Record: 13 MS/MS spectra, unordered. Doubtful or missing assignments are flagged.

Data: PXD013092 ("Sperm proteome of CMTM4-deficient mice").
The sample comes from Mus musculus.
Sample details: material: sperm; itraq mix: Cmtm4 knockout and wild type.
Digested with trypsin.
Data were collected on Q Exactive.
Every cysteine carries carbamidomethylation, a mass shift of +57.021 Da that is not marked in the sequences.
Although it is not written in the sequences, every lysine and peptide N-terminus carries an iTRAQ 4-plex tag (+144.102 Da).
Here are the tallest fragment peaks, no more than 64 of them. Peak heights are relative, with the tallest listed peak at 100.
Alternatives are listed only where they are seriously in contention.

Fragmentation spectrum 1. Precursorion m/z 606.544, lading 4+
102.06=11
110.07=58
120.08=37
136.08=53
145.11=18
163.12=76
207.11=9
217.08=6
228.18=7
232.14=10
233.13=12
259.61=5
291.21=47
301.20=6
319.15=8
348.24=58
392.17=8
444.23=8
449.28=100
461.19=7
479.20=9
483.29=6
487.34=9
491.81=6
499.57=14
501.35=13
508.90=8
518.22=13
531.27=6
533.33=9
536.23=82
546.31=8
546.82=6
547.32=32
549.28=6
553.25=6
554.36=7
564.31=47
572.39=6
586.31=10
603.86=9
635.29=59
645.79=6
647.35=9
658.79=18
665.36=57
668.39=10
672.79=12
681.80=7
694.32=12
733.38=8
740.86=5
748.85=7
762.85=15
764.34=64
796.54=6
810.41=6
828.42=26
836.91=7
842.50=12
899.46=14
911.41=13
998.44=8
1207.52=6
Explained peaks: no assignments
Proposed sequence: not identified

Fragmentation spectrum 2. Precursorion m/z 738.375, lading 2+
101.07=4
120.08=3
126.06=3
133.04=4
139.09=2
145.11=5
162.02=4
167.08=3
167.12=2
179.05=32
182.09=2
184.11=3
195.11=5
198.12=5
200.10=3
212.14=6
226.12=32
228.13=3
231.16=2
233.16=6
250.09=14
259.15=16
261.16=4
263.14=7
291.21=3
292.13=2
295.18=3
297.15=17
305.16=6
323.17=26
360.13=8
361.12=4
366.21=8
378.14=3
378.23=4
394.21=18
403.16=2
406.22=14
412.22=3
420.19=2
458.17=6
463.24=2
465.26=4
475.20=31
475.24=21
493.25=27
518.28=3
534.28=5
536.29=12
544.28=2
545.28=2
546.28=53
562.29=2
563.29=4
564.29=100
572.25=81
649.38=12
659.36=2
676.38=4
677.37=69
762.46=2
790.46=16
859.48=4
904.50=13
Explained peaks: no assignments
Proposed sequence: no reliable match

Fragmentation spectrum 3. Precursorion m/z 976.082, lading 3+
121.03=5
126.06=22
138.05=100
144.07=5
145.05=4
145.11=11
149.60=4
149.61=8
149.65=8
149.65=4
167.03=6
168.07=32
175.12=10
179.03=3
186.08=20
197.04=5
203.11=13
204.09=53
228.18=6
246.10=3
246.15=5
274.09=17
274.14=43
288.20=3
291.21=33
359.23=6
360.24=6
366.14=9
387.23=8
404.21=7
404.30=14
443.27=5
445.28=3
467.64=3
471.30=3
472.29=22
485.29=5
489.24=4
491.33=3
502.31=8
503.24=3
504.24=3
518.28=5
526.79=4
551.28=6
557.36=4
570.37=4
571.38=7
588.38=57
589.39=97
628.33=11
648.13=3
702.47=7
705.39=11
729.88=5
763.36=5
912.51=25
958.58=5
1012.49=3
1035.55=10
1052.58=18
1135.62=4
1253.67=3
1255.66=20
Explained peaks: no assignments
Proposed sequence: unknown

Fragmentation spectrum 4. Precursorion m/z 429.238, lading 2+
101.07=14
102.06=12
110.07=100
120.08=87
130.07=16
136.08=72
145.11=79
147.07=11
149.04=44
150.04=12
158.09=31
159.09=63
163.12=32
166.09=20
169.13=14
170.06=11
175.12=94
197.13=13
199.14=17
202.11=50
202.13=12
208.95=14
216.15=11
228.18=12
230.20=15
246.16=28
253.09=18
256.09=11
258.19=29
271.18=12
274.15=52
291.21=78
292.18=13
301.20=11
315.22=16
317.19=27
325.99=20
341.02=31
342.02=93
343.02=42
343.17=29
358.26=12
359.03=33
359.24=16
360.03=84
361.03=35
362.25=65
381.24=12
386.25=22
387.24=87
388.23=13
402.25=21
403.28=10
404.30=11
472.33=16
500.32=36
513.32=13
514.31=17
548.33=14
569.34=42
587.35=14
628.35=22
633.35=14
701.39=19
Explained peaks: no assignments
Proposed sequence: unknown

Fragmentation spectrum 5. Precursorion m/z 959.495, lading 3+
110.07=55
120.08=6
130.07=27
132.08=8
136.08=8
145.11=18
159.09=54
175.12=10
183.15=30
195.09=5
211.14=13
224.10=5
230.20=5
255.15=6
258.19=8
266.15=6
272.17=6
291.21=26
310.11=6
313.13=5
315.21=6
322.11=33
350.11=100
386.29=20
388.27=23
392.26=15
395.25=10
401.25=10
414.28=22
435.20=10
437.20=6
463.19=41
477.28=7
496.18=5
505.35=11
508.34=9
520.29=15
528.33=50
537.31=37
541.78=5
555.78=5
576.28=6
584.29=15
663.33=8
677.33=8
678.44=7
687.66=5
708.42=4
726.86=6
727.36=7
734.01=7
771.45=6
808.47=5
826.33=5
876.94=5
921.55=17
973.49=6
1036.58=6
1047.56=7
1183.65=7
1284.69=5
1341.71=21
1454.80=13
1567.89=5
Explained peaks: no assignments
Proposed sequence: unassigned

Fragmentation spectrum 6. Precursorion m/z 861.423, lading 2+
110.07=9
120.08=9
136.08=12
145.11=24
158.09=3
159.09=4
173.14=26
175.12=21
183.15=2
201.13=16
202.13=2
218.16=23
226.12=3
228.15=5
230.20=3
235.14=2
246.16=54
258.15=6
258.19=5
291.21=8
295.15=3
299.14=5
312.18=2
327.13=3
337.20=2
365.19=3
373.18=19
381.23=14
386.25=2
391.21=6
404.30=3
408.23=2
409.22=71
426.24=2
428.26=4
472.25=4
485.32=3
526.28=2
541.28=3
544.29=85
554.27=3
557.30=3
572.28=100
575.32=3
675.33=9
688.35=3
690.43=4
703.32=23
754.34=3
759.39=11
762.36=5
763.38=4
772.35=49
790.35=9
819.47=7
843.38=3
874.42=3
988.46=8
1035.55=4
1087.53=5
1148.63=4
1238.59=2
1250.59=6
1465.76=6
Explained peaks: no assignments
Proposed sequence: unassigned

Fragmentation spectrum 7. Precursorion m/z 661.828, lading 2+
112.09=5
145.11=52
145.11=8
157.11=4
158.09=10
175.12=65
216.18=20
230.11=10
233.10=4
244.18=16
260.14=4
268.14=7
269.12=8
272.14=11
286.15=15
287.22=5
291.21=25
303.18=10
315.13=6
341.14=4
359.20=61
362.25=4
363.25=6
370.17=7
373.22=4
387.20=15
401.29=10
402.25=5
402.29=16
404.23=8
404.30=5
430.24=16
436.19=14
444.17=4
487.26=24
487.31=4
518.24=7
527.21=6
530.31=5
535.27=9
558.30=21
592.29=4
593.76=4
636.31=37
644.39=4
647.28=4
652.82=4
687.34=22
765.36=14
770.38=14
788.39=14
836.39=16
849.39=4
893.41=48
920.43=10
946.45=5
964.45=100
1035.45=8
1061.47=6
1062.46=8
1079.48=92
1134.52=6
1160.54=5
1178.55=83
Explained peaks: 175.12 = y1, 893.41 = y7, 964.45 = y8, 260.14 = b1, 359.20 = b2, 430.24 = b3, 1035.45 = b8, 157.11 = y1-H2O, 158.09 = y1-NH3, 946.45 = y8-H2O, 402.25 = a3, 652.82 = parent-H2O²⁺, 112.09 = imm(R-NH3), 145.11 = cleaved tag
Proposed sequence: DVATNM(ox)DQIR
Chance of being right: 50%

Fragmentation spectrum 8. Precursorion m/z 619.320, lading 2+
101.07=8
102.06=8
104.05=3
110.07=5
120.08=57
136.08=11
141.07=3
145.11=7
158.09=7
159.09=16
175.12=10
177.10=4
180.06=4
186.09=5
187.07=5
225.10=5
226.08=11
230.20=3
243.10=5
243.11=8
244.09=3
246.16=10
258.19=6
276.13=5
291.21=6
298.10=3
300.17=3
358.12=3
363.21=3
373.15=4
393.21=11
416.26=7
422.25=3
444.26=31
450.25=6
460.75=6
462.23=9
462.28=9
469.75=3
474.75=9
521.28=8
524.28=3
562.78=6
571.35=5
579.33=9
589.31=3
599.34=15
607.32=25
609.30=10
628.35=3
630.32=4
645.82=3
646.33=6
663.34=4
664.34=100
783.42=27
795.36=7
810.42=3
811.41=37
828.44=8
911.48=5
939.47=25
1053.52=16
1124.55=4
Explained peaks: no assignments
Proposed sequence: unassigned

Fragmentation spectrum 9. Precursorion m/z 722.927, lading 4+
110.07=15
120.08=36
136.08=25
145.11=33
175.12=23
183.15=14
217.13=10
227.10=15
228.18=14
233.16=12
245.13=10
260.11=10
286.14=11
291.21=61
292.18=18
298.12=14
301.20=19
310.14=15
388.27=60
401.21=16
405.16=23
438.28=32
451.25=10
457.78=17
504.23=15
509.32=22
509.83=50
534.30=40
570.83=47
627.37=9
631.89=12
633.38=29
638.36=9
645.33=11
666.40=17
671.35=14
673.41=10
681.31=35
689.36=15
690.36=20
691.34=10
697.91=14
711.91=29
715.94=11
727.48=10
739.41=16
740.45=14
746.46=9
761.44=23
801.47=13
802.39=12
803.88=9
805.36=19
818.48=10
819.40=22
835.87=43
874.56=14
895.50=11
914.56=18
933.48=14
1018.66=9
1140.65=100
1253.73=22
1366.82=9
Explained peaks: no assignments
Proposed sequence: unknown

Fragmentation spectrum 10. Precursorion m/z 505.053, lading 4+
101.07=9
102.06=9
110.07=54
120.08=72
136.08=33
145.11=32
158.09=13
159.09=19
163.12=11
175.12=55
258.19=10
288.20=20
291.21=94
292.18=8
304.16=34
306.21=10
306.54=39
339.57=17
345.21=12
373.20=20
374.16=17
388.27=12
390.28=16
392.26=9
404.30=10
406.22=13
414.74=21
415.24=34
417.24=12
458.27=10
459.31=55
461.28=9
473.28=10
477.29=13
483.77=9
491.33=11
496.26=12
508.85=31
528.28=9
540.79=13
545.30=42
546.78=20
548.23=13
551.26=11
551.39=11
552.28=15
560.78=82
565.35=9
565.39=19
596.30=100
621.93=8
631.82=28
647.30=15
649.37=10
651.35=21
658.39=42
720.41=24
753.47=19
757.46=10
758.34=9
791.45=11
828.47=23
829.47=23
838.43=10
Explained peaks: 175.12 = y1, 304.16 = y2, 548.23 = y4, 647.30 = y5, 459.31 = b4²⁺, 306.54 = b4³⁺, 508.85 = b5²⁺, 339.57 = b5³⁺, 565.39 = b6²⁺, 621.93 = b7²⁺, 158.09 = y1-NH3, 758.34 = y6-NH3, 101.07 = imm(Q), 102.06 = imm(E), 145.11 = cleaved tag
Proposed sequence: KLKDVLLQVEDER
Chance of being right: 85%
Chemical formula: C81[13C]9H157N22[15N]3O26 | Explained intensity: 24% | Backbone bonds with an ion: 8 of 12

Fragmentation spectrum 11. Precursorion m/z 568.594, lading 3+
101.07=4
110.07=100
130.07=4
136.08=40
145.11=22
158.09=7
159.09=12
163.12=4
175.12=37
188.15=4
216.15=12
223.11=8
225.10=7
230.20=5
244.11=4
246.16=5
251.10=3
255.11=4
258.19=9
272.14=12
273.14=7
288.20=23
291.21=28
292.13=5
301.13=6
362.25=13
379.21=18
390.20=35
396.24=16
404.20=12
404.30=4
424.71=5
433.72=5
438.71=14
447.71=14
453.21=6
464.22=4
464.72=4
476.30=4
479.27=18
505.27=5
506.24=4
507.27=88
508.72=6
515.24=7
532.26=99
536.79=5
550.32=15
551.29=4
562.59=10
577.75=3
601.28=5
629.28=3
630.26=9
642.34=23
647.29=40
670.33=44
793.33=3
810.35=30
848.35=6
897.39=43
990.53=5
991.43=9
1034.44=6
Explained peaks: no assignments
Proposed sequence: not identified

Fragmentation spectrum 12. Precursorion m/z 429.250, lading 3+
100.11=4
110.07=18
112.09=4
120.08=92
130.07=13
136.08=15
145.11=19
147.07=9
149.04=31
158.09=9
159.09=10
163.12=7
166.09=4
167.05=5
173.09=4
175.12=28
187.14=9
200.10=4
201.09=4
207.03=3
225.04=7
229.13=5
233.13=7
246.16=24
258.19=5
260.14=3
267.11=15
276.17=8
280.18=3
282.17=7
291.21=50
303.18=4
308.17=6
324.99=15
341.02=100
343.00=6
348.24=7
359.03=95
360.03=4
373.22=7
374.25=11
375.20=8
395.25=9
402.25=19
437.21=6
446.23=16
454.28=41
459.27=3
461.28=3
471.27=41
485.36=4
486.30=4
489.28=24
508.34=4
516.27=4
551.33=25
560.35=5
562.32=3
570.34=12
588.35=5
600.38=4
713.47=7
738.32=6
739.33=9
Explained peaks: 291.21 = y1, 454.28 = y2, 551.33 = y3, 276.17 = y3²⁺, 246.16 = b1, 303.18 = b2, 402.25 = b3, 489.28 = b4, 588.35 = b5, 471.27 = b4-H2O, 570.34 = b5-H2O, 374.25 = a3, 461.28 = a4, 560.35 = a5, 120.08 = imm(F), 136.08 = imm(Y), 145.11 = cleaved tag
Proposed sequence: TGVSVFPYK
Chance of being right: 98%
Chemical formula: C56[13C]6H96N12[15N]2O15 | Explained intensity: 42% | Backbone bonds with an ion: 8 of 8

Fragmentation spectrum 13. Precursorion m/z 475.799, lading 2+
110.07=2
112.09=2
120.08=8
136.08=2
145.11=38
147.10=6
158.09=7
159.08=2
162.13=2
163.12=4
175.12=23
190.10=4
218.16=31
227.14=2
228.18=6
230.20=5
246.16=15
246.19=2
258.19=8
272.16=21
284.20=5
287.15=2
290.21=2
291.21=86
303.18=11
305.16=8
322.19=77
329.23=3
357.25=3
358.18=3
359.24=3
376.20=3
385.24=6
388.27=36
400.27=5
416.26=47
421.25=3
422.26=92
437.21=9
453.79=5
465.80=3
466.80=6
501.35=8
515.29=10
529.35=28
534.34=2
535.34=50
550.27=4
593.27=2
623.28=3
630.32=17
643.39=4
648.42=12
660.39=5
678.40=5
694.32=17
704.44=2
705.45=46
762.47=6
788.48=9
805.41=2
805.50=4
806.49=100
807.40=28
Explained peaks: no assignments
Proposed sequence: not identified